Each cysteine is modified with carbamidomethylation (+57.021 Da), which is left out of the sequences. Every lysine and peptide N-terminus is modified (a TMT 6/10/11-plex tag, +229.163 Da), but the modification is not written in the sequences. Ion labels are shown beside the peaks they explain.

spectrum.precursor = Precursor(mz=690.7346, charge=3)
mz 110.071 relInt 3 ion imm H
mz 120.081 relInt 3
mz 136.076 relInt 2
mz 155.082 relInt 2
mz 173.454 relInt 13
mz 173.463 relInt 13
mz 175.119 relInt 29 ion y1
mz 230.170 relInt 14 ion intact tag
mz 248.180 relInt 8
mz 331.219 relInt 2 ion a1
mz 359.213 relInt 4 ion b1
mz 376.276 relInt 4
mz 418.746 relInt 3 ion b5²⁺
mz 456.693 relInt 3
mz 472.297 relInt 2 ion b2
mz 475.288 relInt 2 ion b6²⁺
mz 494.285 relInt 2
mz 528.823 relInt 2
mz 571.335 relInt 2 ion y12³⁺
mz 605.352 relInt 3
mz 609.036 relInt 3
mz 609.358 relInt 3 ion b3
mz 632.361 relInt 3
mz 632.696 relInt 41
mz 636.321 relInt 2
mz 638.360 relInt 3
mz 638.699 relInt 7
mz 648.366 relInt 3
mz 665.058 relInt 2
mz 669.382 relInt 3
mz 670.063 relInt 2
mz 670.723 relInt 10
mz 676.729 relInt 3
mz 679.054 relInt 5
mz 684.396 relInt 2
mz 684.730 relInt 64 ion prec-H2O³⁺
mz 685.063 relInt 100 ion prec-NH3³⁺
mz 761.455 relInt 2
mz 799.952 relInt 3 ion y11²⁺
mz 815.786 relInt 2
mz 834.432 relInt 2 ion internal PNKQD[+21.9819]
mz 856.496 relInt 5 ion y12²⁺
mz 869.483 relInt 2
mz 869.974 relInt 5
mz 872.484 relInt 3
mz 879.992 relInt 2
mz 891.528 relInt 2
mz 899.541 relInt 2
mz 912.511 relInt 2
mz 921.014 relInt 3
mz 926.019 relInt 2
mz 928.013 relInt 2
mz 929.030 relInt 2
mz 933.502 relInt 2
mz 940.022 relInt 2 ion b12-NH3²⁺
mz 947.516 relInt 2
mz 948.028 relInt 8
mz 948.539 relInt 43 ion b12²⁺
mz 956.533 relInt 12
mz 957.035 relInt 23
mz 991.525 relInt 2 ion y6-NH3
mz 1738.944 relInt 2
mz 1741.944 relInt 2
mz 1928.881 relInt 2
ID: ELHINLIPNKQDR, carrying a sodium ion in place of a proton (+21.982 Da) at an undetermined site 0.90
Source protein: Heat shock protein HSP 90-alpha (HSP90AA1, P07900)
Neutral mass: 2069.182 Da

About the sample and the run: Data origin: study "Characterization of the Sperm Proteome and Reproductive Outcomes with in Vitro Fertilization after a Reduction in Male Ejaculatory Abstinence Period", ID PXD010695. The material is from Homo sapiens. Recorded for this sample: material: sperm from semen; clinical group: normal. Digestion: trypsin. Instrument and fragmentation method: Orbitrap Fusion, HCD.